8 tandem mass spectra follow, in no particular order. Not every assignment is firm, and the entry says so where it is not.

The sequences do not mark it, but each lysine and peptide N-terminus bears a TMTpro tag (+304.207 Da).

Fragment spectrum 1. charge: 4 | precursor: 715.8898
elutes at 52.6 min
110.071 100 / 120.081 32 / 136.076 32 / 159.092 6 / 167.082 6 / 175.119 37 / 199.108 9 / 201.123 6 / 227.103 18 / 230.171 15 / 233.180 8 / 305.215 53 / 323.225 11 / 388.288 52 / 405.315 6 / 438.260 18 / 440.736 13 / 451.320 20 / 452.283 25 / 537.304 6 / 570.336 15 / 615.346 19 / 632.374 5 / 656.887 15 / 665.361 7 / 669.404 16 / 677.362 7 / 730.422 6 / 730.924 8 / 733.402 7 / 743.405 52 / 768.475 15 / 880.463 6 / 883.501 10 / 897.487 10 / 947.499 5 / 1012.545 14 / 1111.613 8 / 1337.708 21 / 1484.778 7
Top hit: FYQHKFPEVEDVVM(ox)VNVR
Est. probability: 99%
Close rivals: -
Interpreted peaks: 110.071 (imm H), 120.081 (imm F), 136.076 (imm Y), 175.119 (y1+), 199.108 (PE-CO internal), 227.103 (PE internal), 305.215 (whole tag), 438.260 (b5+++), 440.736 (b4++), 452.283 (b1+), 570.336 (y5-CH4SO+), 615.346 (b2+), 656.887 (b5++), 669.404 (y6-CH4SO+), 730.422 (b6++), 730.924 (b6++ M+1), 733.402 (y6+), 743.405 (b3+), 768.475 (y7-CH4SO+), 880.463 (b4+), 883.501 (y8-CH4SO+), 947.499 (y8+), 1012.545 (y9-CH4SO+), 1111.613 (y10-CH4SO+), 1337.708 (y12-CH4SO+), 1484.778 (y13-CH4SO+)

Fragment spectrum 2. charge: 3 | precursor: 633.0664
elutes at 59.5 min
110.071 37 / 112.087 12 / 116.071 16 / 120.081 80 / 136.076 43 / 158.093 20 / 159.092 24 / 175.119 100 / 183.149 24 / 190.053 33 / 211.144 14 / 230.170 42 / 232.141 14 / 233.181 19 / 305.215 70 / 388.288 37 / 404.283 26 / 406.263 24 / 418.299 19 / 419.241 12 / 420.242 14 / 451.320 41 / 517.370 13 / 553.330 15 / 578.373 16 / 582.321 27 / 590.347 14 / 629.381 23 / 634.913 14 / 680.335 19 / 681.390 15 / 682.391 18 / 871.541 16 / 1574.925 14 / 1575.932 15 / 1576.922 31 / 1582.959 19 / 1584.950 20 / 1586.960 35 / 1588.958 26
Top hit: TFIGKIPIMLR
Est. probability: 99%
Close rivals: -
Interpreted peaks: 112.087 (imm R-NH3), 120.081 (imm F), 158.093 (y1-NH3+), 175.119 (y1+), 305.215 (whole tag), 406.263 (b1+), 419.241 (y3+), 553.330 (b2+), 578.373 (b5++), 629.381 (y5+), 634.913 (b6++)

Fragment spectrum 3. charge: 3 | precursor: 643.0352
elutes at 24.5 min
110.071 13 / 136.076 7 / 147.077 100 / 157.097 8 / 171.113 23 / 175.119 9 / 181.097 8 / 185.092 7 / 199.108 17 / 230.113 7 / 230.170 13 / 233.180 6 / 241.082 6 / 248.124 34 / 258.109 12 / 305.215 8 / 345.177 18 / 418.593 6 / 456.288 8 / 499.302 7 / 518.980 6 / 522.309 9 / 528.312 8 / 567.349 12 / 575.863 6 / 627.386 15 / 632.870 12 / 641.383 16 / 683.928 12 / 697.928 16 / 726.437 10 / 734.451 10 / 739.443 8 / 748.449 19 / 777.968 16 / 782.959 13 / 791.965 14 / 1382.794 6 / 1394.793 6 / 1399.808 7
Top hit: KREQMLTSPTQ
Est. probability: 99%
Close rivals: -
Interpreted peaks: 147.077 (y1+), 157.097 (SP-CO internal), 171.113 (PT-CO internal), 181.097 (PT-H2O internal), 185.092 (SP internal), 199.108 (PT internal), 230.113 (y2-H2O+), 248.124 (y2+), 258.109 (EQ internal), 305.215 (whole tag), 345.177 (y3+), 567.349 (b4-NH3++), 575.863 (b4++), 632.870 (b5-NH3++), 641.383 (b5++), 697.928 (b6++), 739.443 (b7-H2O++), 748.449 (b7++), 782.959 (b8-H2O++), 791.965 (b8++)

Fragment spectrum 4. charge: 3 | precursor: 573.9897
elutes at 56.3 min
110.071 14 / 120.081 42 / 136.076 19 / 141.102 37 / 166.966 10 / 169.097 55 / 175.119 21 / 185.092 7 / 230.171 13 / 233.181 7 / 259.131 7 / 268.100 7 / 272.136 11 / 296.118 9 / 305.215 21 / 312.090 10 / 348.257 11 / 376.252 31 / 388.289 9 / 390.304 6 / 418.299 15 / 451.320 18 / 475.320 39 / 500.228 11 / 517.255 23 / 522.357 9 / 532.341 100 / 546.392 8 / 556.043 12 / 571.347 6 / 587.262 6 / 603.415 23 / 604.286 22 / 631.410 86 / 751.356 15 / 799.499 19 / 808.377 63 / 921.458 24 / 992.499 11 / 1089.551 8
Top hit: AVGVPALGFSPMNR
Est. probability: 99%
Close rivals: -
Interpreted peaks: 120.081 (imm F), 141.102 (PA-CO internal), 169.097 (PA internal), 175.119 (y1+), 185.092 (SP internal), 259.131 (y4++), 272.136 (y2-NH3+), 305.215 (whole tag), 348.257 (a1+), 376.252 (b1+), 475.320 (b2+), 500.228 (y4-NH3+), 517.255 (y4+), 532.341 (b3+), 587.262 (y5-NH3+), 603.415 (a4+), 604.286 (y5+), 631.410 (b4+), 751.356 (y6+), 799.499 (b6+), 808.377 (y7+), 921.458 (y8+), 992.499 (y9+), 1089.551 (y10+)

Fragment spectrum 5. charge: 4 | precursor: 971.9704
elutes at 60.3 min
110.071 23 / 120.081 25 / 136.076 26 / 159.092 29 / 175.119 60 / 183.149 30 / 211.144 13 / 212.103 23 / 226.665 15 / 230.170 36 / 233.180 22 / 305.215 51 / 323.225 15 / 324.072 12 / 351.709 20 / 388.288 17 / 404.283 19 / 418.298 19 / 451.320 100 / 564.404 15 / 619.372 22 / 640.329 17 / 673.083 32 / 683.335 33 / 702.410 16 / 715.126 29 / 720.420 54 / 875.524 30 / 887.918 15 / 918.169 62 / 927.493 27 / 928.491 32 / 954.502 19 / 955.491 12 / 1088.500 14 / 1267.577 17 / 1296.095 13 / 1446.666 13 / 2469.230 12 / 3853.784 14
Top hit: VSQTPIAAGTGPNFSLSDLESSSYYSM(ox)SPGAMRR
Est. probability: 45%
Close rivals: VSQTPIAAGTGPNFSLSDLESSSYYSMSPGAM(ox)RR (15%)
These differ only in where the modification sits.
Interpreted peaks (best match): 120.081 (imm F), 136.076 (imm Y), 175.119 (y1+), 305.215 (whole tag), 404.283 (b1+), 619.372 (b3+), 702.410 (b4-H2O+), 720.420 (b4+)

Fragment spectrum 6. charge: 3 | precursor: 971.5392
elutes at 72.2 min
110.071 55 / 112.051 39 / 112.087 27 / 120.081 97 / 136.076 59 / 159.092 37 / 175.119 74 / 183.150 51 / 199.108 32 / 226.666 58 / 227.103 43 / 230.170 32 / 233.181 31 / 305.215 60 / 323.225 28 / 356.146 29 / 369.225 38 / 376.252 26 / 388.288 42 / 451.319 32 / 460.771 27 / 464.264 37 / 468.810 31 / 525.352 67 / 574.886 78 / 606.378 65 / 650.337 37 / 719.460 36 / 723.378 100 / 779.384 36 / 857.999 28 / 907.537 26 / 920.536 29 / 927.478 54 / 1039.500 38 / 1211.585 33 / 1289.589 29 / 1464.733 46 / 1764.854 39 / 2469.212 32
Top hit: AKQIVWNGPVGVFEWEAFAR
Est. probability: 90%
Close rivals: -
Interpreted peaks: 112.087 (imm R-NH3), 120.081 (imm F), 159.092 (imm W), 175.119 (y1+), 305.215 (whole tag), 376.252 (b1+), 464.264 (y4+), 468.810 (b3++), 525.352 (b4++), 574.886 (b5++), 779.384 (y6+), 1211.585 (y10+), 1464.733 (y13+), 1764.854 (y15+)

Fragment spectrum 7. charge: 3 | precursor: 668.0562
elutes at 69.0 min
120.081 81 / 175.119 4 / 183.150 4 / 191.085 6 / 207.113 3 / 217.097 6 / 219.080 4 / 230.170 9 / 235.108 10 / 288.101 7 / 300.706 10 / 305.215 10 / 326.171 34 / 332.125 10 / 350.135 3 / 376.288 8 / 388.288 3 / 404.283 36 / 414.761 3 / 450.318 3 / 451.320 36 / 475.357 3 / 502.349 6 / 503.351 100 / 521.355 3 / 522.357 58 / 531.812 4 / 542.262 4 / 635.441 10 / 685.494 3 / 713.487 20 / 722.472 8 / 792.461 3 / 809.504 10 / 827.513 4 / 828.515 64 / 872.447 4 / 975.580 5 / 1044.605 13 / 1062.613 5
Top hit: VVPLDFSMSSLAK
Est. probability: 99%
Close rivals: -
Interpreted peaks: 120.081 (imm F), 191.085 (SM-CO internal), 207.113 (FS-CO internal), 217.097 (FS-H2O internal), 219.080 (SM internal), 235.108 (FS internal), 305.215 (whole tag), 326.171 (PLD internal), 332.125 (DFS-H2O internal), 350.135 (DFS internal), 376.288 (a1+), 404.283 (b1+), 451.320 (y1+), 475.357 (a2+), 503.351 (b2+), 522.357 (y2+), 635.441 (y3+), 685.494 (a4+), 713.487 (b4+), 722.472 (y4+), 809.504 (y5+), 828.515 (b5+), 975.580 (b6+), 1044.605 (b7-H2O+), 1062.613 (b7+)

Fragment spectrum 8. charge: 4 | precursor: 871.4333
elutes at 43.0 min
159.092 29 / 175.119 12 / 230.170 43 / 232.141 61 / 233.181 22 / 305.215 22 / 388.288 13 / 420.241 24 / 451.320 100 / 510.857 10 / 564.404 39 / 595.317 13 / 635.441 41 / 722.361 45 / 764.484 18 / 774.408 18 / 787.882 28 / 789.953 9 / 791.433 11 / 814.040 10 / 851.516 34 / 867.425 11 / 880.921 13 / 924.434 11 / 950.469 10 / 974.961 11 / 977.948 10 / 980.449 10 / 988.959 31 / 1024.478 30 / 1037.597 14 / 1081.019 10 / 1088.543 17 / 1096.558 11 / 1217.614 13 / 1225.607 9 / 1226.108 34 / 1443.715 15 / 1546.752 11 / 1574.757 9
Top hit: GKLIEAEDNMNCQM(ox)SNITVTYRDGR
Est. probability: 35%
Close rivals: GKLIEAEDNM(ox)NCQMSNITVTYRDGR (25%)
These differ only in where the modification sits.
Interpreted peaks (best match): 175.119 (y1+), 232.141 (y2+), 305.215 (whole tag), 510.857 (b4++), 789.953 (b9++), 950.469 (y8-NH3+)

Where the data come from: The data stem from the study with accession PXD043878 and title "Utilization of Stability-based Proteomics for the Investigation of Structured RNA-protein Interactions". Derived from Homo sapiens. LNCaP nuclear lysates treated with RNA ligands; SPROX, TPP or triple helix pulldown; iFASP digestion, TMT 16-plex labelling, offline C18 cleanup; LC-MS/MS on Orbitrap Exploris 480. Conditions of this sample: strain: LNCaP; material: nuclear lysate. Peptides were generated by digestion with trypsin. These are HCD spectra acquired on Orbitrap Exploris 480.